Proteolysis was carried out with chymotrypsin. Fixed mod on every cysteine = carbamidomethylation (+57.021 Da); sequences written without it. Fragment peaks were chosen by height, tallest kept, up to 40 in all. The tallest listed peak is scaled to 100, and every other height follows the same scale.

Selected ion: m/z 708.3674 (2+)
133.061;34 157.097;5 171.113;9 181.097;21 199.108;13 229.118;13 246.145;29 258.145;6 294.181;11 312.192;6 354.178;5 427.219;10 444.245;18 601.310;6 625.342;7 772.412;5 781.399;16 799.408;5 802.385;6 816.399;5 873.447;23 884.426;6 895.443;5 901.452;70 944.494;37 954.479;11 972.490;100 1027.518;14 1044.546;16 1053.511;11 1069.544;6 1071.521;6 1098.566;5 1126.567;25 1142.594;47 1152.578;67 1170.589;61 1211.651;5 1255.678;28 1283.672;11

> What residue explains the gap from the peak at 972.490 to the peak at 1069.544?
The spacing of 97.054 matches proline (P), whose residue mass is 97.053.

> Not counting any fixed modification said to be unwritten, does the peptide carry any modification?
No modifications to list.

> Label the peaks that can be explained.
y1 = 133.061, y2 = 246.145, y4 = 444.245, y9 = 1044.546, b2 = 157.097, b3 = 258.145, b6 = 625.342, b7 = 772.412, b8 = 901.452, b9 = 972.490, b10 = 1069.544, b11 = 1170.589, b12 = 1283.672, y2-NH3 = 229.118, y4-NH3 = 427.219, y9-NH3 = 1027.518, b4-H2O = 354.178, b8-NH3 = 884.426, b9-H2O = 954.479, b11-H2O = 1152.578, a9 = 944.494, a11 = 1142.594, a12 = 1255.678, internal-PT-CO = 171.113, internal-PT-H2O = 181.097, internal-PT = 199.108, internal-PTL-H2O = 294.181, internal-PTL = 312.192, internal-PRFEA = 601.310

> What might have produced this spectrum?
VGTNPRFEAPTLN, probability 0.99

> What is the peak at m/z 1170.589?
The ion b11 gives the peak at m/z 1170.589; it corresponds to the first 11 residues (VGTNPRFEAPT), charge 1+.

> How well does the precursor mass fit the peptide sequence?
Using the theoretical m/z of 708.3675, one obtains an error of -0.2 ppm.